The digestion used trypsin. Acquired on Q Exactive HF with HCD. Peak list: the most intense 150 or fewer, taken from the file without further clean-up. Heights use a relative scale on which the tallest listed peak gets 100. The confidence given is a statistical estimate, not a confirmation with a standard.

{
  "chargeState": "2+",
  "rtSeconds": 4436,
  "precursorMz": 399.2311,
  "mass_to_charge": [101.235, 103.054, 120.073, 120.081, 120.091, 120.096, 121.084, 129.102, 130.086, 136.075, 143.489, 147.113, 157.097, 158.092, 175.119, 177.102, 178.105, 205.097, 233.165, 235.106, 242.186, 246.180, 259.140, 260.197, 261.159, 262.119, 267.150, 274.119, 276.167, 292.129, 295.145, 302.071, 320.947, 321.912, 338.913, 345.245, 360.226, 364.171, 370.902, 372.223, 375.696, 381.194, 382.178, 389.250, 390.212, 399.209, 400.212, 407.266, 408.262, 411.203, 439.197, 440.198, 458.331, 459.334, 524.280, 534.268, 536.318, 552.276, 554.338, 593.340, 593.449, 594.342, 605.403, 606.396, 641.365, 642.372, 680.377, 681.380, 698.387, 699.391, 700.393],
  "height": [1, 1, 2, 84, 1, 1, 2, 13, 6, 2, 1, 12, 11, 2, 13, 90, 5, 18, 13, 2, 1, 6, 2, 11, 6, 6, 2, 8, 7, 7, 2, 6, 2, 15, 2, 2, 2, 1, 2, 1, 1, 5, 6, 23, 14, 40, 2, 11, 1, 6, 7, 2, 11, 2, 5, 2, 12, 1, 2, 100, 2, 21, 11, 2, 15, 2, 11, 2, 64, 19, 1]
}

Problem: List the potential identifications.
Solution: VGSFFLK
Match confidence: 99%
Not ruled out: n/a

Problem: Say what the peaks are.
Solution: 120.081 F immonium, 698.387 y6, 699.391 y6+i, 641.365 y5, 129.102 a2, 147.113 y1, 157.097 b2, 260.197 y2, 680.377 y6-H2O, 407.266 y3, 274.119 internal-GSF-H2O, 439.197 internal-GSFF, 292.129 internal-GSF, 382.178 internal-SFF, 130.086 y1-NH3, 554.338 y4, 681.380 y6-H2O+i, 121.084 F immonium+i, 440.198 internal-GSFF+i, 642.372 y5+i, 700.393 y6+2i, 242.186 y2-H2O
Apparently also in the isolation window: GFGFITR (2+, m/z 399.22): 175.119 y1, 205.097 b2, 262.119 b3, 276.167 y2, 389.250 y3, 536.318 y4, 593.340 y5